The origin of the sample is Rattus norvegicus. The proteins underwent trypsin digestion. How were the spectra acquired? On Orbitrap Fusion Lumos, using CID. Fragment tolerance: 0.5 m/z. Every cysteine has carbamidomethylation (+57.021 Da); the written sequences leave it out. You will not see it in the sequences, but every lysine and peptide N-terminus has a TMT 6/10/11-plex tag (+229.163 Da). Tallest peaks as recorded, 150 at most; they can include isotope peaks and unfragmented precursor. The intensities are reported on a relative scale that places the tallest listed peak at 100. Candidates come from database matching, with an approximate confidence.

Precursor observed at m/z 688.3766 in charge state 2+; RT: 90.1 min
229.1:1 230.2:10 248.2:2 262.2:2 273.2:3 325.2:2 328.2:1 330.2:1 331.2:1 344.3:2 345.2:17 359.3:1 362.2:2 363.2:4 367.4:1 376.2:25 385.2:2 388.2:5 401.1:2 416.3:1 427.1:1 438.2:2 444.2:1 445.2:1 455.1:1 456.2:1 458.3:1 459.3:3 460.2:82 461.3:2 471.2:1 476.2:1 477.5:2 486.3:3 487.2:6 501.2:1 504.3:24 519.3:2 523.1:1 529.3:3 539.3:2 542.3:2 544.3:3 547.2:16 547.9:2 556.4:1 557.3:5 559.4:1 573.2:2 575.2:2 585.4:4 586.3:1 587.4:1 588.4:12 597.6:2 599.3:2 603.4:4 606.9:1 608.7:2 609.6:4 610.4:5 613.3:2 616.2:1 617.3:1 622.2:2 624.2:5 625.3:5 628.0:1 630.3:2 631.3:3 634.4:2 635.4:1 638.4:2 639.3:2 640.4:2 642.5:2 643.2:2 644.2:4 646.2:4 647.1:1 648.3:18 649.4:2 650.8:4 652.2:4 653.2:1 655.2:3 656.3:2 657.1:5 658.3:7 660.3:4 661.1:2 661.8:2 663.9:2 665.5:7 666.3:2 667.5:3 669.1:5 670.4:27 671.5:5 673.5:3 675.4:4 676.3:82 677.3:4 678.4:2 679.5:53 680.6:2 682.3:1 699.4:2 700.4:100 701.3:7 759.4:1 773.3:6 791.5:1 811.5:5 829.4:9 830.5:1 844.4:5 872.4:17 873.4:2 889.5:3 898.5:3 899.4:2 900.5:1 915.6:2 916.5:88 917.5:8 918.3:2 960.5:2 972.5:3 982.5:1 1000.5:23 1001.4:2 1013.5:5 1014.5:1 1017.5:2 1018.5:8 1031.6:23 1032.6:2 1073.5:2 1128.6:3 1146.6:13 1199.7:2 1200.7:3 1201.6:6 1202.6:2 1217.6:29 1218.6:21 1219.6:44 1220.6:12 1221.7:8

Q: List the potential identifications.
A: DDSEPVQK
Conf.: very high, 99%
Lower-ranked matches: n/a

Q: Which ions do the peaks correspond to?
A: 345.2 is b1; 376.2 is y1; 460.2 is b2; 461.3 is b2 isotope; 486.3 is y2-H2O; 487.2 is y2-NH3; 504.3 is y2; 529.3 is b3-H2O; 547.2 is b3; 585.4 is y3-H2O; 603.4 is y3; 648.3 is a4; 658.3 is b4-H2O; 676.3 is b4; 677.3 is b4 isotope; 679.5 is precursor-H2O 2+; 700.4 is y4; 701.3 is y4 isotope; 773.3 is b5; 811.5 is y5-H2O; 829.4 is y5; 830.5 is y5 isotope; 844.4 is a6; 872.4 is b6; 873.4 is b6 isotope; 898.5 is y6-H2O; 916.5 is y6; 917.5 is y6 isotope; 972.5 is a7; 1000.5 is b7; 1001.4 is b7 isotope; 1013.5 is y7-H2O; 1031.6 is y7; 1032.6 is y7 isotope

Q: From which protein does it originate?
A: Ras GTPase-activating protein-binding protein 1 (G3bp1, D3ZYS7), residues 384 to 391; number of other genes with the same peptide: 1.